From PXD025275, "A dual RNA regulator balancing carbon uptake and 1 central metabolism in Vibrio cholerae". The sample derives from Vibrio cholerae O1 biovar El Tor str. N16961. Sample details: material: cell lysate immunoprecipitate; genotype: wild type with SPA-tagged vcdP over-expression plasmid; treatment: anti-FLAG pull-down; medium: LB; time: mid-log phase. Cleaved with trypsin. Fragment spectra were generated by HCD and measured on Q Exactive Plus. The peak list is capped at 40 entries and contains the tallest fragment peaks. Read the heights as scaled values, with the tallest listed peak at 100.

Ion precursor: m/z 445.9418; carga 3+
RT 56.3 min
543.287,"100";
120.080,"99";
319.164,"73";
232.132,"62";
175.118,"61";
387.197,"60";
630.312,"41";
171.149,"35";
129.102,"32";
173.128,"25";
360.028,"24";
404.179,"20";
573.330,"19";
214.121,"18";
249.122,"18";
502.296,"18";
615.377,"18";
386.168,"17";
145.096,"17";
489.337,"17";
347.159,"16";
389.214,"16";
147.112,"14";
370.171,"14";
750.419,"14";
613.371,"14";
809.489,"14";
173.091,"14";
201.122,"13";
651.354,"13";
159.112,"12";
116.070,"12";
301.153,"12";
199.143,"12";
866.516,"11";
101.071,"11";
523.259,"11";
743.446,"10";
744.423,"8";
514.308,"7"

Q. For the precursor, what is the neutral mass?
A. 1334.804 Da, i.e. (m/z − 1.00728) × 3.

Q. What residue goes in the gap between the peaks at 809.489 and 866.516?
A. Subtraction gives 57.027, which matches the residue mass of glycine (G) (57.021).

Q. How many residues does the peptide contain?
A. A total of 13 residues.

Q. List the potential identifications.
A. VVSLAGPVVNKPR
Estimated probability: 99%

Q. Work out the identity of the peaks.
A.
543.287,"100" ?;
120.080,"99" ?;
319.164,"73" ?;
232.132,"62" ?;
175.118,"61" y1;
387.197,"60" ?;
630.312,"41" ?;
171.149,"35" a2;
129.102,"32" ?;
173.128,"25" ?;
360.028,"24" ?;
404.179,"20" ?;
573.330,"19" ?;
214.121,"18" ?;
249.122,"18" ?;
502.296,"18" ?;
615.377,"18" ?;
386.168,"17" ?;
145.096,"17" ?;
489.337,"17" ?;
347.159,"16" ?;
389.214,"16" ?;
147.112,"14" ?;
370.171,"14" ?;
750.419,"14" ?;
613.371,"14" y5;
809.489,"14" y7;
173.091,"14" ?;
201.122,"13" ?;
651.354,"13" ?;
159.112,"12" ?;
116.070,"12" ?;
301.153,"12" ?;
199.143,"12" b2;
866.516,"11" y8;
101.071,"11" ?;
523.259,"11" ?;
743.446,"10" ?;
744.423,"8" ?;
514.308,"7" y4

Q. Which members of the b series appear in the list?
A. b2.

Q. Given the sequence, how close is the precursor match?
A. Compared with the calculated m/z (445.9417), the error amounts to +0.1 ppm.